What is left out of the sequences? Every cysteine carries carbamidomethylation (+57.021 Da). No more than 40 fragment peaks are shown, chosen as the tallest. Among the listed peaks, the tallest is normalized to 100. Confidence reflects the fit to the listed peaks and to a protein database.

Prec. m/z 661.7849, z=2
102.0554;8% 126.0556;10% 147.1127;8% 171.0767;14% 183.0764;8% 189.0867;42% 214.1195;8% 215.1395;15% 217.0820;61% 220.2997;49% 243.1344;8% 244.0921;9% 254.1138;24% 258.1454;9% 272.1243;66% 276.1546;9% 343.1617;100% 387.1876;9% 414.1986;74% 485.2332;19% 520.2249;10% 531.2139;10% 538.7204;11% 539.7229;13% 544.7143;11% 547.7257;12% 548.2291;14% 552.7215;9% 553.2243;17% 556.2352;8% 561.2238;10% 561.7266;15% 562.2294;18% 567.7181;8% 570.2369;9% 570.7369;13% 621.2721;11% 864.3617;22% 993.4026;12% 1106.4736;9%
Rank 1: SELENETDEEK (99%)
Error: +2.4 ppm
Share of listed intensity explained: 26%
Cleavages seen: 7 of 10
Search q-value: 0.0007
Protein match: Endoplasmin, putative (PF3D7_1222300, Q8I0V4)
Protein's organism: Plasmodium falciparum
Neutral mass: 1321.555 Da
Peak assignments:
- 147.11: y1 +K
- 276.15: y2 +E
- 520.22: y4 +DE
- 621.27: y5 +T
- 864.36: y7 +NE
- 993.40: y8 +E
- 1106.47: y9 +L
- 217.08: b2 +SE
- 258.15: y2-H2O
- 387.19: y3-H2O
- 189.09: a2
- 102.06: immonium E

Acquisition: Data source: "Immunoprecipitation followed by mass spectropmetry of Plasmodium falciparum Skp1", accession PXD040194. Organism: Plasmodium falciparum 3D7. Protease for the digest: trypsin. Acquisition: HCD on Q Exactive HF.